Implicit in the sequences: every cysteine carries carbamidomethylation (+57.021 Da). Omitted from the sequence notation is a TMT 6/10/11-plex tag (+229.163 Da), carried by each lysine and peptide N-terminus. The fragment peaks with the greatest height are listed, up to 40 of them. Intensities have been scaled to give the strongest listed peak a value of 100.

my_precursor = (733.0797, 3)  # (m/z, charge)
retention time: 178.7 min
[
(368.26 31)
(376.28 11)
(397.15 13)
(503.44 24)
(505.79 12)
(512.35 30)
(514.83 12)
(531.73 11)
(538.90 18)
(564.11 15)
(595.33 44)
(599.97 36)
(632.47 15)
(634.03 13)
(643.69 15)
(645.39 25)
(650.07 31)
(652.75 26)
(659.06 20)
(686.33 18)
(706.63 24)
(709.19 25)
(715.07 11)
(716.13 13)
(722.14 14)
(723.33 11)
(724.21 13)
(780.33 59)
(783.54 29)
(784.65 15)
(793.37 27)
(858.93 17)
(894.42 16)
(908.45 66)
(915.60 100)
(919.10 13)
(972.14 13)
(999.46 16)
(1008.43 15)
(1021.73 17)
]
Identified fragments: 368.26 = y(3), 595.33 = y(5), 645.39 = y(12)++, 652.75 = b(10)++, 723.33 = y(6), 780.33 = y(7), 793.37 = b(5), 858.93 = b(14)++, 908.45 = b(6), 915.60 = b(15)++, 972.14 = b(16)++, 1008.43 = y(9), 1021.73 = b(17)++
Sequence: VFAFVDPALDLGQNILVH (confidence 90%)
Molecular formula: C101[13C]4H162N23[15N]O27
Monoisotopic mass: 2196.2146 Da
Explained intensity: 48%
Taxon: Paratrimastix pyriformis
Peptide ends: one end was not made by the enzyme
Order taken from the database: V1-V5, P7-L9

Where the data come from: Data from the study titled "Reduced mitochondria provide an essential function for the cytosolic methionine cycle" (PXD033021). This one is from Paratrimastix pyriformis. Experimental condition: material: cells; tmt channels: differential centrifugation subcellular fractions (LOPIT). Proteins were proteolysed with trypsin. The spectra come from Orbitrap Fusion, and fragmentation was by CID. Expect fragment mass errors of up to 0.5 m/z.